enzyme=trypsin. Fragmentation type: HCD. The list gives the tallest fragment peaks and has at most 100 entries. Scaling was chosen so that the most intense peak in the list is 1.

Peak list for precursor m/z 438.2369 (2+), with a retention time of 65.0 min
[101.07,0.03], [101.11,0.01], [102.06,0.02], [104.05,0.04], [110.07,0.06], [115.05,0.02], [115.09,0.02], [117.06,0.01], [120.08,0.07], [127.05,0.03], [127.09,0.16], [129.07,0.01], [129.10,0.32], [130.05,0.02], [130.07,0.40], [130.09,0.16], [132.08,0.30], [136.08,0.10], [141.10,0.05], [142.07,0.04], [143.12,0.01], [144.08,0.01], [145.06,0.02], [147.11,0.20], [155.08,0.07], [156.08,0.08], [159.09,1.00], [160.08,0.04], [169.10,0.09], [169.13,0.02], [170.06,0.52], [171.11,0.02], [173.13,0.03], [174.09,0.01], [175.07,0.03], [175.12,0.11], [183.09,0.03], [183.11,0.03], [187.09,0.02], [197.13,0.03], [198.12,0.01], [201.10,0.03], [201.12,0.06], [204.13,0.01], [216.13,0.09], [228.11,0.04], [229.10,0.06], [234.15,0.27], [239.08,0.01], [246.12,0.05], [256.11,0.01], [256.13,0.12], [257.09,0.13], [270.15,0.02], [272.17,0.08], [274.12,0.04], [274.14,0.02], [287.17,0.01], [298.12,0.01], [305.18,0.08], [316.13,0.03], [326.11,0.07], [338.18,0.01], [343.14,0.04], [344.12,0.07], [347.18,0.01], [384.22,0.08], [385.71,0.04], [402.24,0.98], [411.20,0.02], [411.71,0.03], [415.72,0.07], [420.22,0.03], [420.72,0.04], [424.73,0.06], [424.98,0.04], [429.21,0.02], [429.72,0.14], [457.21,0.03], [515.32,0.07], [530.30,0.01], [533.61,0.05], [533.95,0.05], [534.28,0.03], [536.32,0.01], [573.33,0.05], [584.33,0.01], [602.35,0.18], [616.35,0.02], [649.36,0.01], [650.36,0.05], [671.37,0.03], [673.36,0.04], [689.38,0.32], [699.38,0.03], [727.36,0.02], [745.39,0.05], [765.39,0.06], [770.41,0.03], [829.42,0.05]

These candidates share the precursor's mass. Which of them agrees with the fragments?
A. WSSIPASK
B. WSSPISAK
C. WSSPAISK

A fits best. The matched b and y ions number 8 for A, 6 for B and 6 for C.

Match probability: 0.99
Labelled peaks:
  101.11 Imm-K
  129.10 y1-H2O
  130.09 y1-NH3
  141.10 int PA-CO
  147.11 y1
  159.09 Imm-W
  169.10 int PA
  173.13 int SI-CO
  175.07 int SS
  183.11 int SI-H2O
  201.12 int SI
  216.13 y2-H2O
  234.15 y2
  246.12 a2
  256.11 b2-H2O
  256.13 int PAS
  274.12 b2
  287.17 y3-H2O
  305.18 y3
  343.14 b3-H2O
  384.22 y4-H2O
  402.24 y4
  429.72 precursor-NH3(2+)
  515.32 y5
  602.35 y6
  671.37 y7-H2O
  689.38 y7